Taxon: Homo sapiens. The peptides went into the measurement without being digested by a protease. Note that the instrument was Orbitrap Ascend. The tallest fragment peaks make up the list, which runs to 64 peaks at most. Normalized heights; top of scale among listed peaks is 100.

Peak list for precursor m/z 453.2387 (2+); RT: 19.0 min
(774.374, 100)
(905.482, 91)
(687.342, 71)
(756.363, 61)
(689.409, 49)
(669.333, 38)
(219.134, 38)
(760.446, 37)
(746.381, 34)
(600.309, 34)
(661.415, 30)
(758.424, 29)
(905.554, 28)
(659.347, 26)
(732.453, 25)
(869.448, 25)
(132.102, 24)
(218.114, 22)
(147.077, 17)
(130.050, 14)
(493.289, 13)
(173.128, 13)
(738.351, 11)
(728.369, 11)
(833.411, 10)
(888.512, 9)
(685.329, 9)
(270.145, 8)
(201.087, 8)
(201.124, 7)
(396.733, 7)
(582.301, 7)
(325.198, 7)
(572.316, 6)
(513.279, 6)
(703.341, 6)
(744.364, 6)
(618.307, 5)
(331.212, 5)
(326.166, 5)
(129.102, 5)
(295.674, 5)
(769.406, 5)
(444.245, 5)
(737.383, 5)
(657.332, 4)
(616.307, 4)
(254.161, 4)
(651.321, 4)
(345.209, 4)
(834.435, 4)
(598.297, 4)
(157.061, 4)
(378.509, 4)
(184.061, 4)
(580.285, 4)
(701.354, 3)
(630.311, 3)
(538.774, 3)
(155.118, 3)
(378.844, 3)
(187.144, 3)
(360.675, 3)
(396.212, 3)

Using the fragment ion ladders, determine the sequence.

The 2+ precursor ion, m/z 453.2387, has neutral mass 904.463 Da.

Here is the y series, read from the C-terminus and starting from water plus a proton (19.018):
y1 132.102: +113.084 = L/I
y2 219.134: +87.032 = S
y 737.383: +518.249 = unidentified residues
y 834.435: +97.052 = P
Delta (MH+ - last y): 71.04 = A

b series, read from the N-terminus, beginning at a proton (1.007):
b 325.198: +324.191 = unidentified residues
b 513.279: +188.081 = a gap that fits G + M, or S + T (order open)
b 600.309: +87.030 = S
b 687.342: +87.033 = S
b 774.374: +87.032 = S
Gap from the last b ion to MH+ - H2O: 113.09 = L/I

b 325.198 plus y 737.383 differs from the neutral mass plus two protons by 156.10 = R

So far the sequence reads APR<gap 188.081>SSSL, with masses in place of the unread parts. I and L are not distinguished.

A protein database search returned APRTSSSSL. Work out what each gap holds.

TS weighs 188.080, for the gap of 188.081.
Its calculated mass is 904.461 Da, and the precursor gives 904.463.

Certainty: confident, 99%
Labelled peaks:
mz,ion
132.102,y1
219.134,y2
737.383,y7
834.435,y8
325.198,b3
513.279,b5
600.309,b6
687.342,b7
774.374,b8
201.124,y2-H2O
582.301,b6-H2O
669.333,b7-H2O
756.363,b8-H2O
572.316,a6
659.347,a7
746.381,a8
616.307,internal PRTSSS